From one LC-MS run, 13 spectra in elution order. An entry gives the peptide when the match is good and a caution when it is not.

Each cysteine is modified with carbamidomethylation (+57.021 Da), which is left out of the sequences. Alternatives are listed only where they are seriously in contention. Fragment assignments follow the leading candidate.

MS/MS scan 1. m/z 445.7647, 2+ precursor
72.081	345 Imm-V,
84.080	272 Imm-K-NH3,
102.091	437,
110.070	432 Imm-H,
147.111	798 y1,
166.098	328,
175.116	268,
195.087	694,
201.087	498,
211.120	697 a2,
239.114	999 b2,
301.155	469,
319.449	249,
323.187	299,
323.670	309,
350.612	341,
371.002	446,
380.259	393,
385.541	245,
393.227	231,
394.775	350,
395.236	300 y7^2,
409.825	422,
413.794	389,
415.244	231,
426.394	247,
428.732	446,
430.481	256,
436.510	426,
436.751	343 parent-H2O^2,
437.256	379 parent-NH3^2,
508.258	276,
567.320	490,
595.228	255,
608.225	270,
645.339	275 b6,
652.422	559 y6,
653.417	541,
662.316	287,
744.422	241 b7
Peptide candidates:
#1 THGVLHVK	90%
PTMs: none
Backbone bonds with an ion: 4 of 7
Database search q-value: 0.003
Order not shown by the fragments: G3-H6

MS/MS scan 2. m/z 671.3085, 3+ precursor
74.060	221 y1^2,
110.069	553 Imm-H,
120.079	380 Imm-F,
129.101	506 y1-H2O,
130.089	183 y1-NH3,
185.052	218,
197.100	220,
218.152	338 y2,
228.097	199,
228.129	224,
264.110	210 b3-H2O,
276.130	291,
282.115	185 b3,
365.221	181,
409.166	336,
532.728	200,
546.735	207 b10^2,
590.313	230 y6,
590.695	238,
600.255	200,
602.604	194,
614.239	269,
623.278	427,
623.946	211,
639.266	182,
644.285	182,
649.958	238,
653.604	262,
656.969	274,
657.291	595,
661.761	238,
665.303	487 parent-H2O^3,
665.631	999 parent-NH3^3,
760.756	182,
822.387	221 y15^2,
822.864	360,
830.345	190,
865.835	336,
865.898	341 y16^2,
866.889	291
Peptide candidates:
#1 GSHSPTLDFQNDTSGEVAK with a sodium ion in place of a proton (+21.982 Da) (unlocalised)	30%

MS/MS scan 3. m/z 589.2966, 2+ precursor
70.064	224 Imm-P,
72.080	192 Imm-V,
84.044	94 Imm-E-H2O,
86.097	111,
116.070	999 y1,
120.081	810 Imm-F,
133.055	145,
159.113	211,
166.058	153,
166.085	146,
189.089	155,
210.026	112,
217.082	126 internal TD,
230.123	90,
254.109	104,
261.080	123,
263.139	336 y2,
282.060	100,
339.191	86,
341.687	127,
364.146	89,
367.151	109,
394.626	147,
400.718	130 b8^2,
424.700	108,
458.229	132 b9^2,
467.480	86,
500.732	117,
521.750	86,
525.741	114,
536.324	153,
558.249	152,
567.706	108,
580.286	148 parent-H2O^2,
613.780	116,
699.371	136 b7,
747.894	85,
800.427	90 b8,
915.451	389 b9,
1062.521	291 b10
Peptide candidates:
#1 RAATVAETDFP	60%

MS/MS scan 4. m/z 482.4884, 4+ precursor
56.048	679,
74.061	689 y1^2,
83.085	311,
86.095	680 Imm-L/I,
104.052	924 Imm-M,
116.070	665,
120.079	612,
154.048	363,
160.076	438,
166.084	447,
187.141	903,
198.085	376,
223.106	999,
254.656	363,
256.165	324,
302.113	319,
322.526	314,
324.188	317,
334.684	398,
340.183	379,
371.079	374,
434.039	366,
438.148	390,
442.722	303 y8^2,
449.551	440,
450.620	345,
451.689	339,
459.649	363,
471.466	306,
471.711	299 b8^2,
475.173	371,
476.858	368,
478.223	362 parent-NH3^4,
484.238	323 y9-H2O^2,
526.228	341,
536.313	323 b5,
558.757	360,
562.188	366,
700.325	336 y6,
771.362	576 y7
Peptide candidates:
#1 SLHVVCDMTLASEEHAK	45%

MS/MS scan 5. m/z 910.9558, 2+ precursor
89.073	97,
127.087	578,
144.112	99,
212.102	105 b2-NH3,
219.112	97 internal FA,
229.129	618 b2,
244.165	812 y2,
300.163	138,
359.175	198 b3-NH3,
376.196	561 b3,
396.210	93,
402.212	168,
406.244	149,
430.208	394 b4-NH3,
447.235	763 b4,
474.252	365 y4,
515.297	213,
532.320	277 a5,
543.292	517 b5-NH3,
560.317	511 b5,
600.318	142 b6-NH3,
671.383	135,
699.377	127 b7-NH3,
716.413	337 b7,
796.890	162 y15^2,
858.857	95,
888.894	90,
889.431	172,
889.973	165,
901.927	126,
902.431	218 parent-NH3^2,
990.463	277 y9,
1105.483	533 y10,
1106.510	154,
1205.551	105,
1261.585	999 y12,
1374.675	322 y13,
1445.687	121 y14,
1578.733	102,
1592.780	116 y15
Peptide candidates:
#1 GK[+43.0058]FAIGVDSDQSVTEPK	55%
#2 [+43.0058]-GKFAIGVDSDQSVTEPK	30%
These differ only in where the modification sits.

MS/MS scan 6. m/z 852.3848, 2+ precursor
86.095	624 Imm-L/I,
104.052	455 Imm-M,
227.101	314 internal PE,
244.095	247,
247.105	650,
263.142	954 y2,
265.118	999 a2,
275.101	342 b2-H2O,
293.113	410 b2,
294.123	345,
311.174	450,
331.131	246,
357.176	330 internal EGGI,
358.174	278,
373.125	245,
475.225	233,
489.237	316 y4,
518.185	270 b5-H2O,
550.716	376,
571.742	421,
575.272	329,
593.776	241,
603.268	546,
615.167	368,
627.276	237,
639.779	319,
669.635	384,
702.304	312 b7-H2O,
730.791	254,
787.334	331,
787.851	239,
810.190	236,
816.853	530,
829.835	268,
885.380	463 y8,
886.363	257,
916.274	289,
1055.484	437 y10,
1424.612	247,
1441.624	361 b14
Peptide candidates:
#1 EYEGGIAVGSHDPEMI	90%
PTMs: none
Backbone bonds with an ion: 5 of 15
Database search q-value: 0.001
Order not shown by the fragments: E1-Y2, E3-I6, A7-V8, G9-D12, P13-E14, M15-I16

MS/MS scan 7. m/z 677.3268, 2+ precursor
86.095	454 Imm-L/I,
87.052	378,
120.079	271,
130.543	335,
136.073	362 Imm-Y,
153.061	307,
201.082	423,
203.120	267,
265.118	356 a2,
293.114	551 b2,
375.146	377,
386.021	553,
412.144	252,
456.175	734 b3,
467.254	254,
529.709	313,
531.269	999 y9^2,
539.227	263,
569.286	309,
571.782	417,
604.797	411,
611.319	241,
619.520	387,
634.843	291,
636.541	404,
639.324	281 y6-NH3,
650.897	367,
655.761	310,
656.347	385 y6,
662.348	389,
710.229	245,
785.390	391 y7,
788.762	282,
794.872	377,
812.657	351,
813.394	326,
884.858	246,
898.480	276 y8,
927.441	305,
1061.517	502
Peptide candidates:
#1 YEYIESHGTVR	75%

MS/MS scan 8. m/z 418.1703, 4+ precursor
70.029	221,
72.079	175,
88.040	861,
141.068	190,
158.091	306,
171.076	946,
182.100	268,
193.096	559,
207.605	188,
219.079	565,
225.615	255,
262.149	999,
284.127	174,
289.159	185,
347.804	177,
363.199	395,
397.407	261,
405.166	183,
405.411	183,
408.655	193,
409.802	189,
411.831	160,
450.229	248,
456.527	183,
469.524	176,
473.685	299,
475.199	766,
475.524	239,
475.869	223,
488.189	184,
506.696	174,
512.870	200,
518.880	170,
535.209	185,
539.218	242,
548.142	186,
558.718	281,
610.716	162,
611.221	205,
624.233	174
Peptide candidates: unknown

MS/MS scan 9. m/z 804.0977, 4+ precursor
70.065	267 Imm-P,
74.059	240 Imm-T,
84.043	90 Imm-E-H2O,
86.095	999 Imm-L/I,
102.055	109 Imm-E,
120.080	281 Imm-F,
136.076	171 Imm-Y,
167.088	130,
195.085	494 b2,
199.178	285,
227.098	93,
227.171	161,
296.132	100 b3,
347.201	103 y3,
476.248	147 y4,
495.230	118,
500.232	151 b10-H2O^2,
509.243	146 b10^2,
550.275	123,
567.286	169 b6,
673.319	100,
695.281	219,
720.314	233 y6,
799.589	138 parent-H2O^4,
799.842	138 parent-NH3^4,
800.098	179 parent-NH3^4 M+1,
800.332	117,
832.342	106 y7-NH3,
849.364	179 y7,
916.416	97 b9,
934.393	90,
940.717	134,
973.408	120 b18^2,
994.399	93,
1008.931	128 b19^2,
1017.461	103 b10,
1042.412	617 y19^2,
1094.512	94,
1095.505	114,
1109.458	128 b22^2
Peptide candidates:
#1 GHTVTAYEGTLPEGAEFFASGGFEDEETAR and a calcium ion in place of two protons (+37.947 Da), position not fixed by the fragments	40%

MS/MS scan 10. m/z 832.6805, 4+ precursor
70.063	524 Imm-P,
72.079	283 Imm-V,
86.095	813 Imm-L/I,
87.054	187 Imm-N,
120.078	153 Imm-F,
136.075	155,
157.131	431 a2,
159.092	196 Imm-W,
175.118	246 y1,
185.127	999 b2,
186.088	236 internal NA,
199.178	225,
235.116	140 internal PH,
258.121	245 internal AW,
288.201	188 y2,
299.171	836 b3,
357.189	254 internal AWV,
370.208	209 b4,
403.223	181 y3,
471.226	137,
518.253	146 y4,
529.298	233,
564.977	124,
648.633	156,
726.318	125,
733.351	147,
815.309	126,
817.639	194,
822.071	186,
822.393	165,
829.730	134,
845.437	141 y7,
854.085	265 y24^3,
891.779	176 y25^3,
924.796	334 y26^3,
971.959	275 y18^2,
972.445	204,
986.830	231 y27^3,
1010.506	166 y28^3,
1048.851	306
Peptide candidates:
#1 ALNAWVLPHQAAIPSVSSAFEDGVIVDDDLR + a sodium ion in place of a proton (+21.982 Da) (site open)	40%

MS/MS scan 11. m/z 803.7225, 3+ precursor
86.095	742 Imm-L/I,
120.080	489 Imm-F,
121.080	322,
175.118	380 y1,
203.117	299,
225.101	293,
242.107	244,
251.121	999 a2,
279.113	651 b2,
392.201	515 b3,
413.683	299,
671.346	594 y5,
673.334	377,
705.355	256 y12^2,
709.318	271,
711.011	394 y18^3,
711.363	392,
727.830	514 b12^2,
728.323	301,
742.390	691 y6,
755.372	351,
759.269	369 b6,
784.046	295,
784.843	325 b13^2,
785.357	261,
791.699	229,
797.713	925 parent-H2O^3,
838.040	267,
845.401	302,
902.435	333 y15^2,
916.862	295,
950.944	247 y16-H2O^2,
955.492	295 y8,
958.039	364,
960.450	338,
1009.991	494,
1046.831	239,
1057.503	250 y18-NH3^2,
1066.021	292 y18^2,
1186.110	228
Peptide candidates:
#1 FMLVDDKLPELDNVASYVFR and a calcium ion in place of two protons (+37.947 Da), position not fixed by the fragments	90%

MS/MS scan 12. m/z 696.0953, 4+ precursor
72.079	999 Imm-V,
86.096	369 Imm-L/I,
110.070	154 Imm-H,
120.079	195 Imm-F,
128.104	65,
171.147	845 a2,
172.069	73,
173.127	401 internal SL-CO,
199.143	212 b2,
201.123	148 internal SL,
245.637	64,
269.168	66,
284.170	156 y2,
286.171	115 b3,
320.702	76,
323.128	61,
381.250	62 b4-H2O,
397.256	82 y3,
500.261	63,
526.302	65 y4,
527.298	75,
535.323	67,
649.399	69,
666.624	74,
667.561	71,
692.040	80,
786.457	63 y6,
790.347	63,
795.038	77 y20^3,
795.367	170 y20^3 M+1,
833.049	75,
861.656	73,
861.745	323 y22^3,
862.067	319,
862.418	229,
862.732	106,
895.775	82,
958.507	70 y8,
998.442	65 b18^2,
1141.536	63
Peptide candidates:
#1 VVSLADIFEHVEGEEFGDFIELHK and a sodium ion in place of a proton (+21.982 Da), position not fixed by the fragments	40%

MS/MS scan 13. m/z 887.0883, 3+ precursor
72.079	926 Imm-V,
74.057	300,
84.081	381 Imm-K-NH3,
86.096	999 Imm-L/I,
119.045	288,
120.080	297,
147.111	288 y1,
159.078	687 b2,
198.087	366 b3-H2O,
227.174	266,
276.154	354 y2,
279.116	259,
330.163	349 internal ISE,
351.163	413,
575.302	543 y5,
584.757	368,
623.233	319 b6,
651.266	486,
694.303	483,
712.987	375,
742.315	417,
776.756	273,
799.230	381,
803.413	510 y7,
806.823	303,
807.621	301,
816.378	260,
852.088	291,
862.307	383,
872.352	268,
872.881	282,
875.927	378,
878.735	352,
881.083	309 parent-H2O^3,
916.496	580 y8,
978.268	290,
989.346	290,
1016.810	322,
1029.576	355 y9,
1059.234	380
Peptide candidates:
#1 TGGYEDDLDVVDISELIVEALDEK with a sodium ion in place of a proton (+21.982 Da) (unlocalised)	40%

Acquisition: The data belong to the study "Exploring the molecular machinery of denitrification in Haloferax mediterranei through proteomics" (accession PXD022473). The sample derives from Haloferax mediterranei ATCC 33500. Membrane pellet solubilised with Triton X-100, enriched by DEAE-Sepharose then Q-Sepharose; TCA precipitation, reduction, alkylation, trypsin in-solution digestion, C18 desalting; Agilent 1290 LC with AdvanceBio peptide mapping column, 6550 QTOF, positive ESI, Auto MS/MS top 20. Experimental condition: strain: R-4 (ATCC 33500); material: membrane fraction (detergent micelles); genotype: wild type; treatment: anaerobic with 50 mM nitrate (denitrifying); time: 6 days anaerobic incubation; medium: 20% salt water with 0.5% yeast extract; extract: Triton X-100 solubilised membrane proteins; method: reversed-phase peptide LC, positive ESI QTOF, Auto MS/MS. The protease used was trypsin. Precursors were fragmented using CID.